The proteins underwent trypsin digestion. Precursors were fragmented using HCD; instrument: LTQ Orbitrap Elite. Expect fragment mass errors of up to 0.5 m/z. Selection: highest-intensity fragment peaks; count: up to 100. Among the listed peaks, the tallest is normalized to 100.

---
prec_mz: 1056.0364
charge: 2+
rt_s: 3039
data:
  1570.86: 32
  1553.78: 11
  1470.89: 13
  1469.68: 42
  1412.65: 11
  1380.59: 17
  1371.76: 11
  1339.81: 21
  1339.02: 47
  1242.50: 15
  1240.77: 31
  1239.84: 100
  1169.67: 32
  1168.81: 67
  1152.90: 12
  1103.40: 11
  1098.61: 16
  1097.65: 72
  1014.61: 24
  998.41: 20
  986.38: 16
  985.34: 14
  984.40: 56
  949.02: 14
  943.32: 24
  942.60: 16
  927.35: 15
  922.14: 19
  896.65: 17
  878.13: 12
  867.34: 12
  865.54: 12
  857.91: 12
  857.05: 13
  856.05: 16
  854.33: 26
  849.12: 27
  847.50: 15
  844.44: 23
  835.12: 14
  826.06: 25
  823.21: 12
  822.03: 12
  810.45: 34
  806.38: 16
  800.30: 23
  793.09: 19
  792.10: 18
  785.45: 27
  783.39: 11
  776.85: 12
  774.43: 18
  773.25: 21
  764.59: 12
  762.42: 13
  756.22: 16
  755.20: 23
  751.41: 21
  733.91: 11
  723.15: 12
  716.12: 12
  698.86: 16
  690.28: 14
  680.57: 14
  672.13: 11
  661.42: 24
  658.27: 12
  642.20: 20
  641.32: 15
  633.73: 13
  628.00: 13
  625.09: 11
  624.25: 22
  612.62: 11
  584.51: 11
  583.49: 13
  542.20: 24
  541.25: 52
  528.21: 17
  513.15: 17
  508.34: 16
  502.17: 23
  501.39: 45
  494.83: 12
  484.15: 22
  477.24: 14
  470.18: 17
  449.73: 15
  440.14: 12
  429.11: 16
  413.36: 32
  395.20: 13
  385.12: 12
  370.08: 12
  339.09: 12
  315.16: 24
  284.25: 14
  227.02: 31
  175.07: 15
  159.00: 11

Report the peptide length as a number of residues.
A total of 19 residues.

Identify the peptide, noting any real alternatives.
PEWQTMVAALQAGQVPTQR (99%)

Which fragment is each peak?
immonium W (159.00), y1 (175.07), b2 (227.02), a3 (385.12), b3-H2O (395.20), b3 (413.36), y4 (501.39), b4 (541.25), b4+i (542.20), b5-H2O (624.25), b5-H2O+i (625.09), b5 (642.20), b6 (773.25), y7 (785.45), a7 (844.44), b7-H2O (854.33), b8 or y17^2 (943.32), y9 (984.40), y9+i (985.34), b9 (1014.61), y10 (1097.65), y10+i (1098.61), y11 (1168.81), y11+i (1169.67), y12 (1239.84), y12+i (1240.77), y13 (1339.02), y14 (1469.68), y15 (1570.86)